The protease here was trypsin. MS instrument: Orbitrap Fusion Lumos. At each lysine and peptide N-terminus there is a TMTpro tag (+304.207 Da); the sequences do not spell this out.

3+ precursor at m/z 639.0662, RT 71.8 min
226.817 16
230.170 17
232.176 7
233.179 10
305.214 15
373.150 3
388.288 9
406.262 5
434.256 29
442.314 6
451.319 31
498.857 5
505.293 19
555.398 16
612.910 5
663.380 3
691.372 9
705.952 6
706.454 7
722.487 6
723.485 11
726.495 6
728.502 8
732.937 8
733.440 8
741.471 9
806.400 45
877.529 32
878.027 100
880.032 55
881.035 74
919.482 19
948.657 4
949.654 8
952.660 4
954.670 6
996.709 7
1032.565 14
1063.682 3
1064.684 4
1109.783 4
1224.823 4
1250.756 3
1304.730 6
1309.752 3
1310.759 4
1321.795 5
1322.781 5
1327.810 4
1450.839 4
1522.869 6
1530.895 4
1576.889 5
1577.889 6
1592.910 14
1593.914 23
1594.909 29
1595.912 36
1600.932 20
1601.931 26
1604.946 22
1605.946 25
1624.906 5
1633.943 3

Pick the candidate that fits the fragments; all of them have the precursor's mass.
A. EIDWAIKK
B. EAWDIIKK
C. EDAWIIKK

Answer: B, EAWDIIKK. Count the b and y ions that match: 9 for A, 17 for B and 12 for C.

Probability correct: 99%
Explained peaks:
- intact tag, 305.214
- int AWD, 373.150
- a1, 406.262
- b1, 434.256
- y2++, 442.314
- y1, 451.319
- y3++, 498.857
- b2, 505.293
- y4++, 555.398
- y5++, 612.910
- a3, 663.380
- b3, 691.372
- y6++, 705.952
- y6++ isotope, 706.454
- b7++, 732.937
- b7++ isotope, 733.440
- y7++, 741.471
- b4, 806.400
- b5, 919.482
- y3, 996.709
- b6, 1032.565
- y4, 1109.783
- y5, 1224.823